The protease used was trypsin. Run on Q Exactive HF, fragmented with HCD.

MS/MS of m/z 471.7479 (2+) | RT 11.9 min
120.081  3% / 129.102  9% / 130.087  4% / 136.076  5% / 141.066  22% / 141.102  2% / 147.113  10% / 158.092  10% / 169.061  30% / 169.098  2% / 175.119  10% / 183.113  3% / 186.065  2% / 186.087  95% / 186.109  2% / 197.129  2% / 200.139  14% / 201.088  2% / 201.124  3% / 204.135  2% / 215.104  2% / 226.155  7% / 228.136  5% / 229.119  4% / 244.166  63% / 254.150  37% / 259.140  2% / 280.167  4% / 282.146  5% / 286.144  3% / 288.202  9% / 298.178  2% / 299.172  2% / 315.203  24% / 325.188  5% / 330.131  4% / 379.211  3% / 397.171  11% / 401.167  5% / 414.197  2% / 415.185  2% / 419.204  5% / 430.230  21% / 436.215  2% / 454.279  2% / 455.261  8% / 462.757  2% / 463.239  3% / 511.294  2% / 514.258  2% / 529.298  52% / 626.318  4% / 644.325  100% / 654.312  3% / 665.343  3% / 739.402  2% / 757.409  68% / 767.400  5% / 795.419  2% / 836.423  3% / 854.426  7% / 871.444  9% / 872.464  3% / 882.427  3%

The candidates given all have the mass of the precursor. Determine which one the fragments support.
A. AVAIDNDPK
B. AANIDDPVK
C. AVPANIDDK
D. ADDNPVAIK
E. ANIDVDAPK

Option E: ANIDVDAPK.

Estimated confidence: 99%
Explained peaks: 129.102 (y1-H2O), 130.087 (y1-NH3), 141.102 (AP-CO internal), 147.113 (y1), 158.092 (a2), 169.061 (b2-NH3), 169.098 (AP internal), 186.087 (b2), 200.139 (NI-CO internal), 201.124 (ID-CO internal), 215.104 (DV internal), 226.155 (y2-H2O), 228.136 (NI internal), 229.119 (ID internal), 244.166 (y2), 282.146 (b3-NH3), 298.178 (y3-NH3), 299.172 (b3), 315.203 (y3), 330.131 (DVD internal), 379.211 (y7++), 397.171 (b4-NH3), 401.167 (DVDA internal), 414.197 (b4), 430.230 (y4), 463.239 (precursor-NH3++), 529.298 (y5), 626.318 (y6-H2O), 644.325 (y6), 739.402 (y7-H2O), 757.409 (y7), 854.426 (y8-NH3), 871.444 (y8)